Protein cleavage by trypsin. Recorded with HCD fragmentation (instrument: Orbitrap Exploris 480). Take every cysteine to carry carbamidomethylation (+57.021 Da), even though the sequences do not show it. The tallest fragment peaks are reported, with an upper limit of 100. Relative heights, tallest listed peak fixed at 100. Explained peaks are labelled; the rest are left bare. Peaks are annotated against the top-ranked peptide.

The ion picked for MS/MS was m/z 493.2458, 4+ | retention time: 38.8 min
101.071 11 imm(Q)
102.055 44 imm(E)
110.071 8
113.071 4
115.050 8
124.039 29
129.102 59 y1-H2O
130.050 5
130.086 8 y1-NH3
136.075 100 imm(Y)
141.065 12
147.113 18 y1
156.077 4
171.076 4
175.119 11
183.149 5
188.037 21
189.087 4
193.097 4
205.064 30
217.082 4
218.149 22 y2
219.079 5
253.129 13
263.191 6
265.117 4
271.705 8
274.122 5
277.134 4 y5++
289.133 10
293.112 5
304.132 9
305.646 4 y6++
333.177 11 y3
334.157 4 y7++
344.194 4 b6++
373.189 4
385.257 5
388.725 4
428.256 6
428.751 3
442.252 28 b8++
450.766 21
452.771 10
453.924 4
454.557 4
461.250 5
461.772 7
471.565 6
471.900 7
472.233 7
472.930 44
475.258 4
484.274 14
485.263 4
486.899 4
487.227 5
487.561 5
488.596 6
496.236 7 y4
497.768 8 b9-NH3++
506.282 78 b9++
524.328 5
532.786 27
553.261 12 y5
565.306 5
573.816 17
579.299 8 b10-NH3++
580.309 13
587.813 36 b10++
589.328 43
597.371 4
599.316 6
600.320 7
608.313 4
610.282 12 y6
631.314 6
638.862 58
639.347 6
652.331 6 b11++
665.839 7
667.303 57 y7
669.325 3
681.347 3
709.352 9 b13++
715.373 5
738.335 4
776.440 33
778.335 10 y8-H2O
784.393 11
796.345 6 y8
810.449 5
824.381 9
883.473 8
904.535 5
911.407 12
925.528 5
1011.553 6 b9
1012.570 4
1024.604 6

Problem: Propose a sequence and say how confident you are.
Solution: {"KVDSTRPVQYEGGGYDAK": 0.99}

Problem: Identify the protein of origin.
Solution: beta-galactosidase (lacZ_15, A0A6N2X1W8, Bacteroides intestinalis), residues 494 to 511 (shared; other genes: 2).

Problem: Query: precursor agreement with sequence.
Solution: With a calculated m/z of 493.2458, the error comes to 0.0 ppm.

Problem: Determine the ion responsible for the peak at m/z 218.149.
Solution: m/z 218.149: y2, the last 2 residues (AK), charge 1+.

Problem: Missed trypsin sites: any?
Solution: Missed cleavages: 1; C-terminal to K1.